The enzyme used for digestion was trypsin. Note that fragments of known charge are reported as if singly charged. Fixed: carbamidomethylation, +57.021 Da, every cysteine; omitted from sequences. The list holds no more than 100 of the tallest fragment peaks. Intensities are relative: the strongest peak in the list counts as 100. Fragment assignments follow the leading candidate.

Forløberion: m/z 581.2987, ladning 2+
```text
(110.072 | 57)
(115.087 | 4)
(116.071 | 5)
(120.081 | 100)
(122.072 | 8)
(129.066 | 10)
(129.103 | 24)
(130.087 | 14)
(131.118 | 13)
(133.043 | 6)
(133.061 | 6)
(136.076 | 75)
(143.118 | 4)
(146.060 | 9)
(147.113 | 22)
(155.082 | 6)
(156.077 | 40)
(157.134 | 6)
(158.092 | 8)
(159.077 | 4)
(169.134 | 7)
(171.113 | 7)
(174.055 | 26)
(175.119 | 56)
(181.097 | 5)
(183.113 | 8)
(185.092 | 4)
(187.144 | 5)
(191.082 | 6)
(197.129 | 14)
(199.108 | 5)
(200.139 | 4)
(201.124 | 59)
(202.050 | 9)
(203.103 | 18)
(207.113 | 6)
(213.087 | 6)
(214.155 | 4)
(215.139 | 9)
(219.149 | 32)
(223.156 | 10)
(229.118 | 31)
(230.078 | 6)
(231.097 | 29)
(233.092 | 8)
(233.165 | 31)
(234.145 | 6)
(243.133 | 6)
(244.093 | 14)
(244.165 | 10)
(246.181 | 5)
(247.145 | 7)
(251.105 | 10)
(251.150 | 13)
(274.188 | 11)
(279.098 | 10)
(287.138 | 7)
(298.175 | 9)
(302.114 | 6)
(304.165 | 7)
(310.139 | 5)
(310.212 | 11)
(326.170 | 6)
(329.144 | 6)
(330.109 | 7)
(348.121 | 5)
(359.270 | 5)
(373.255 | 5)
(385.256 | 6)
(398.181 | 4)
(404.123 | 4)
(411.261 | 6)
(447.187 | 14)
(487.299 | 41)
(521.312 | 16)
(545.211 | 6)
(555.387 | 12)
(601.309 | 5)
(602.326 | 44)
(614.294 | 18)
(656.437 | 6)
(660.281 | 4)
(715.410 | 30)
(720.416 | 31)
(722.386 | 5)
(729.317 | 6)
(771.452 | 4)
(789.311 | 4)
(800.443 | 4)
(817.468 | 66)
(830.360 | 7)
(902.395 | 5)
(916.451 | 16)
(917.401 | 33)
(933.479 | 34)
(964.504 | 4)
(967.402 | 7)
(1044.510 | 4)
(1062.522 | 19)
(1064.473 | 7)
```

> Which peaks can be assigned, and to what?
{"y1-NH3": 158.092, "y1": 175.119, "a2": 201.124, "b2": 229.118, "y2": 274.188, "int(DNV)": 329.144, "y3": 373.255, "b3": 447.187, "y4": 487.299, "y5": 602.326, "y6": 715.410, "y7-NH3": 916.451, "y7": 933.479, "y8-H2O": 1044.510, "y8": 1062.522}

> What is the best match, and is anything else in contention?
VEW(+31.99)IDNVVR
Match confidence: 90%

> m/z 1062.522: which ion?
The ion observed at m/z 1062.522 is y8. It represents the last 8 residues (EWIDNVVR), charge 1+.

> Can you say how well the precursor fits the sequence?
We calculate m/z 581.2986, so the error is +0.2 ppm.

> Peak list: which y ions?
y1, y2, y3, y4, y5, y6, y7 and y8.